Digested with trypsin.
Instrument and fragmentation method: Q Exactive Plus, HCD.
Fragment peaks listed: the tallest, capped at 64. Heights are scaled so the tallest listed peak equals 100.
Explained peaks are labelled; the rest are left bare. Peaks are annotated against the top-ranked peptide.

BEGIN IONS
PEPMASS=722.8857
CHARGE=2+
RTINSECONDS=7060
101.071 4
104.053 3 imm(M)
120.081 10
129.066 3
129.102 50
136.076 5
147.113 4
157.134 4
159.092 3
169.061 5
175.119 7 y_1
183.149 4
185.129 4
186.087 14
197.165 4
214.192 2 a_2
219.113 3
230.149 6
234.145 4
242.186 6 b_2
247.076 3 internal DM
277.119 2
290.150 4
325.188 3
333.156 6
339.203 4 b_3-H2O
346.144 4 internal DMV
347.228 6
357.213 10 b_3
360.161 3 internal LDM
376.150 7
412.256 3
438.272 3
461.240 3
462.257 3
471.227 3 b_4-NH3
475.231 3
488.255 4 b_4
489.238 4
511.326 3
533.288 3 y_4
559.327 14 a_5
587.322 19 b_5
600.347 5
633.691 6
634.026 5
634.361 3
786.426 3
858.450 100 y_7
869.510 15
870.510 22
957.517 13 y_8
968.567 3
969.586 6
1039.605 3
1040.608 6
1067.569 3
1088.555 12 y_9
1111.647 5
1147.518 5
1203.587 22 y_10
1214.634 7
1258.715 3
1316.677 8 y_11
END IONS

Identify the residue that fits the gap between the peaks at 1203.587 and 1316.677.
A difference of 113.090 is observed; it matches leucine or isoleucine (L/I), residue mass 113.084.

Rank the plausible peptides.
KLDMVPVEC(+57.02)VVR
Conf.: 99%

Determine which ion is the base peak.
Peak at m/z 858.450, assigned y_7: the last 7 residues (PVECVVR), charge 1+.

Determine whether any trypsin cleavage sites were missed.
Cleavage did not occur after K1; the total is 1.

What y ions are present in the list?
y1, y4, y7, y8, y9, y10 and y11.

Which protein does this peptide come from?
Phosphoribosylaminoimidazole-succinocarboxamide synthase (purC, P0A7D9, Escherichia coli), residues 83 to 94.